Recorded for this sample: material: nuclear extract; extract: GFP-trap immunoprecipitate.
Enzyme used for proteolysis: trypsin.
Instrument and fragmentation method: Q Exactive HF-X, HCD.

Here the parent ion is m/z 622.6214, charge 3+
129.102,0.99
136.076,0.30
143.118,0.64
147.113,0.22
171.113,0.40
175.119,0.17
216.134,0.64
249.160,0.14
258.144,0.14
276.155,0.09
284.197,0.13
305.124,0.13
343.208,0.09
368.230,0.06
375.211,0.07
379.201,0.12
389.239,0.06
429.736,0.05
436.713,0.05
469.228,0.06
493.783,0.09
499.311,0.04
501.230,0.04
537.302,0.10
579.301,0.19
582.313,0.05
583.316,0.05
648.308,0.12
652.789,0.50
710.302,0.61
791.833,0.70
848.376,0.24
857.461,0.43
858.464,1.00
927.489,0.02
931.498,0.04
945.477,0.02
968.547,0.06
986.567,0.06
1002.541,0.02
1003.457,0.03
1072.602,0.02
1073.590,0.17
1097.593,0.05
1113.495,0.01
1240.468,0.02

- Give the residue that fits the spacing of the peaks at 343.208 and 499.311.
  The residue matching the gap of 156.103 is arginine (R), residue mass 156.101.

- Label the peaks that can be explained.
  y1 175.119 | y3 343.208 | y4 499.311 | y6^2 379.201 | y7^2 436.713 | y11^2 652.789 | y12^2 710.302 | y13^2 791.833 | y14^2 848.376 | b2 171.113 | b3 284.197 | a2 143.118 | Imm-Y 136.076

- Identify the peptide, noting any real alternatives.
  GLLYDSSEEDEERPAR 99%

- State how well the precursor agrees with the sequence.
  -0.8 ppm, based on a calculated m/z of 622.6219.

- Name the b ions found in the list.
  b2 and b3.

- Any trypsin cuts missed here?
  Missed cleavages: none.